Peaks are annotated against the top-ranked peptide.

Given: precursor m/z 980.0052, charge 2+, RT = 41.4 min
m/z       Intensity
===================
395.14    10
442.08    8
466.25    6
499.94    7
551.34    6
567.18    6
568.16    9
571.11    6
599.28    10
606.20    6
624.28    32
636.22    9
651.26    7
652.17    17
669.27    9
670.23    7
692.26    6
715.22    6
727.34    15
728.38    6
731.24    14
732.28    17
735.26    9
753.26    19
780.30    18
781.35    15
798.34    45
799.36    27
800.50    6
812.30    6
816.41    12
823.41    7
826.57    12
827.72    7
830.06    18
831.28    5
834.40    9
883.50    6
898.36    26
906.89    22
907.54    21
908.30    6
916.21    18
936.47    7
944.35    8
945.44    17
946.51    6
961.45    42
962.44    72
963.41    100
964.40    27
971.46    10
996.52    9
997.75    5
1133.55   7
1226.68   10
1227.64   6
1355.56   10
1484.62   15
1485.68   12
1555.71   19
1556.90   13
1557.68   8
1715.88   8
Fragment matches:
* 963.41 = y8
* 1133.55 = y10
* 567.18 = y10^2
* 1715.88 = y16
* 936.47 = y17^2
* 727.34 = b7
* 826.57 = b8
* 883.50 = b9
* 996.52 = b10
* 1226.68 = b12
* 1355.56 = b13
* 1484.62 = b14
* 1555.71 = b15
* 906.89 = b17^2
* 945.44 = y8-H2O
* 651.26 = y12-H2O^2
* 551.34 = b5-H2O
* 798.34 = a8
* 728.38 = b7+i
* 827.72 = b8+i
* 946.51 = y8-H2O+i
* 964.40 = y8+i
* 1227.64 = b12+i
* 1485.68 = b14+i
* 1556.90 = b15+i
Sequence: SRPEVASVGLTEEEAKEK (confidence 0.99)
Share of listed intensity explained: 42%; Backbone bonds with an ion: 11 of 17; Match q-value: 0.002; Species: Thermaerobacillus caldiproteolyticus; Cleavage: one end was not made by the enzyme; Residues the ladder does not order: P3-S7, T11-E12, K16-E17

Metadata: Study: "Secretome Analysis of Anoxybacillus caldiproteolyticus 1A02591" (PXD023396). The sample material stems from Thermaerobacillus caldiproteolyticus. The protein sample was treated with trypsin for digestion. Tandem mass spectra were obtained on LTQ Orbitrap Elite by means of CID fragmentation. The fragment scans are low resolution (about ±0.5 m/z).